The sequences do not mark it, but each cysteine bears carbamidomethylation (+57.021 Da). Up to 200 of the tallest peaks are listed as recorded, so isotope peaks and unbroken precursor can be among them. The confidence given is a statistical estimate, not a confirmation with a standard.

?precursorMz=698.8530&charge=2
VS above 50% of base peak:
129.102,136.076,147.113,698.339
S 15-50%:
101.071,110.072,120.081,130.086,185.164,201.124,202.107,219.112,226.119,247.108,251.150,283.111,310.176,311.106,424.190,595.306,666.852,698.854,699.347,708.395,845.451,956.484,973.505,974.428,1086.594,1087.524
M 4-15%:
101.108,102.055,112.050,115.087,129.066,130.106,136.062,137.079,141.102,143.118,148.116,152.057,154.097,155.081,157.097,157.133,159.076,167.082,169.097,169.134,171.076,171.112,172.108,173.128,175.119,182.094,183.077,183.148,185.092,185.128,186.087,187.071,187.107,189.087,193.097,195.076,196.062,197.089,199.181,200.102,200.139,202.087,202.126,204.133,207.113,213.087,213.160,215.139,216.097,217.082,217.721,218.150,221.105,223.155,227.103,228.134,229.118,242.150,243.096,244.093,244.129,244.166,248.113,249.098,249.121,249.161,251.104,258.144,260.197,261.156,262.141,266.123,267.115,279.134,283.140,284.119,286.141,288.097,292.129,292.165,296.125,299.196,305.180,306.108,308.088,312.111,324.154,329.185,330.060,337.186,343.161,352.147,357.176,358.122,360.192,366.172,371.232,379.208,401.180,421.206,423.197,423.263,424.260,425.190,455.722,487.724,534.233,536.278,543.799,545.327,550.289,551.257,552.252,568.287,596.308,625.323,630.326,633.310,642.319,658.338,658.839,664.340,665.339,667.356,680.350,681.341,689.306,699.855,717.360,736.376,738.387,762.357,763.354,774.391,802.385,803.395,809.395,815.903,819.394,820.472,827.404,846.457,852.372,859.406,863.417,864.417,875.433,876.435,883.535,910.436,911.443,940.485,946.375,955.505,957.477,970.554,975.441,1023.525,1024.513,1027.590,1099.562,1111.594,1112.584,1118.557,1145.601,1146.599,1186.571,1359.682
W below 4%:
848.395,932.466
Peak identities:
m/z 147.113: y1 +K
m/z 310.176: y2 +Y
m/z 423.263: y3 +I
m/z 595.306: y5 +GD
m/z 708.395: y6 +L
m/z 845.451: y7 +H
m/z 973.505: y8 +Q
m/z 1086.594: y9 +L
m/z 543.799: y9²⁺
m/z 311.106: b2 +M[+15.9949]Y
m/z 424.190: b3 +L
m/z 552.252: b4 +Q
m/z 689.306: b5 +H
m/z 802.385: b6 +L
m/z 859.406: b7 +G
m/z 487.724: b8²⁺ +D
m/z 1087.524: b9 +I
m/z 129.102: y1-H2O
m/z 130.086: y1-NH3
m/z 292.165: y2-H2O
m/z 955.505: y8-H2O
m/z 956.484: y8-NH3
m/z 247.108: b2-CH4SO
m/z 360.192: b3-CH4SO
m/z 534.233: b4-H2O
m/z 421.206: b7-H2O²⁺
m/z 910.436: b8-CH4SO
m/z 1023.525: b9-CH4SO
m/z 283.111: a2
m/z 774.391: a6
m/z 666.852: parent-CH4SO²⁺
m/z 698.854: parent²⁺
m/z 143.118: int LG-CO
m/z 171.112: int LG
m/z 201.124: int DI-CO
m/z 223.155: int HL-CO
m/z 229.118: int DI
m/z 242.150: int LQ
m/z 251.150: int HL
m/z 266.123: int QH
m/z 286.141: int LGD
m/z 379.208: int LQH
m/z 423.197: int HLGD
m/z 101.071: immonium Q
m/z 101.108: immonium K
m/z 110.072: immonium H
m/z 136.076: immonium Y
m/z 130.106: y1-H2O 13C
m/z 137.079: immonium Y 13C
m/z 148.116: y1 13C
m/z 202.126: int DI-CO 13C
m/z 248.113: b2-CH4SO 13C
m/z 312.111: b2 13C
m/z 425.190: b3 13C
m/z 596.308: y5 13C
m/z 667.356: parent-CH4SO²⁺ 13C
m/z 803.395: b6 13C
m/z 846.457: y7 13C
m/z 911.443: b8-CH4SO 13C
Peptide: M[+15.9949]YLQHLGDIYK (prob. 99%)
Chemical formula: C64H97N15O18S
Error: +4.1 ppm
Explained intensity: 48%
Bonds covered: 9 of 10
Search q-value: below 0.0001
Protein: Actinodin1 (and1, E7F5V5)
Position in protein: 109-119
Species: Danio rerio

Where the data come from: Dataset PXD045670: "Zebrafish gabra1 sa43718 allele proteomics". Sample origin: Danio rerio. Protease for the digest: trypsin. Recorded on Q Exactive.